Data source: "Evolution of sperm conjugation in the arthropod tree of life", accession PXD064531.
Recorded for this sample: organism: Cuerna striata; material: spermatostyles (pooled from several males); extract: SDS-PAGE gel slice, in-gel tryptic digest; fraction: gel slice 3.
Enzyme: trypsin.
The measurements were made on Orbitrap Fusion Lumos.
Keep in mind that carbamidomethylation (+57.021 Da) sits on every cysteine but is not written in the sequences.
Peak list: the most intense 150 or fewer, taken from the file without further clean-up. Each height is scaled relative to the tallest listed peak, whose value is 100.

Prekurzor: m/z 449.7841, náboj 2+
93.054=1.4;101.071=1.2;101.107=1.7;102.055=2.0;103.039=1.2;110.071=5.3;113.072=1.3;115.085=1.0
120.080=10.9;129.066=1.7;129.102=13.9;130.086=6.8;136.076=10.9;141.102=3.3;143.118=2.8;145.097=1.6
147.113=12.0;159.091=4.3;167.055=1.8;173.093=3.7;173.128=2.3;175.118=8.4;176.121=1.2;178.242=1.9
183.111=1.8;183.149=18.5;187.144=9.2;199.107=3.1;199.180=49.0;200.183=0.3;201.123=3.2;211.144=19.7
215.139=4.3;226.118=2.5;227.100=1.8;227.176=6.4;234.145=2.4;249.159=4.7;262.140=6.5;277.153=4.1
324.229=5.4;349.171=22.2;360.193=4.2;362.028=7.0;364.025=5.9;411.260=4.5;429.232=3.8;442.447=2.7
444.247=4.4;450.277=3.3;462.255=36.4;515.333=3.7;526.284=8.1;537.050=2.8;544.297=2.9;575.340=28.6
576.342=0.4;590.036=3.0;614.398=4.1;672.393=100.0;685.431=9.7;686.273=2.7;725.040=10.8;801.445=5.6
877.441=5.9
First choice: LPLLLSDK
Confidence: 0.99
Modifications: none
Chemical formula: C42H75N9O12
Explained intensity: 34%
Bond coverage: 6 of 7
Source protein: Uncharacterized protein (g.515, A0A1B6FFS2)
Residues: 126-133
Interpreted peaks: 147.113 [y1]; 262.140 [y2]; 349.171 [y3]; 462.255 [y4]; 575.340 [y5]; 211.144 [b2]; 324.229 [b3]; 129.102 [y1-H2O]; 130.086 [y1-NH3]; 444.247 [y4-H2O]; 183.149 [a2]; 429.232 [int. LLSD]; 101.107 [K immonium]; 576.342 [y5 isotope]